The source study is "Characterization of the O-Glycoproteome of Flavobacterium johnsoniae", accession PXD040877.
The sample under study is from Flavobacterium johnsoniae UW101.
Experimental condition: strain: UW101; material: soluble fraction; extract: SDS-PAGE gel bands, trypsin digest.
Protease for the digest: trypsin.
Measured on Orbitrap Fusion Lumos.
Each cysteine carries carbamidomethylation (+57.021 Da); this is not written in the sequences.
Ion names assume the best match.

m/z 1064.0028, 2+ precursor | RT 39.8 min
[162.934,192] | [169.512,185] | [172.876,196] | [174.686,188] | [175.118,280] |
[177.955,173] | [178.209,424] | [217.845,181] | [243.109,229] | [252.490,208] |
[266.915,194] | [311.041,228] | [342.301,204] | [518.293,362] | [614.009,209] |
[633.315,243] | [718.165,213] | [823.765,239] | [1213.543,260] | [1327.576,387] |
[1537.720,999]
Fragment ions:
| m/z | ion |
|---|---|
| 175.118 | y1 |
| 518.293 | y4 |
| 633.315 | y5 |
| 1213.543 | y9 |
| 1327.576 | y10 |
| 1537.720 | y12 |
| 243.109 | int NQ |
Best candidate: FSLNQPINTNW(+15.99)YDEITR
Conf.: 0.35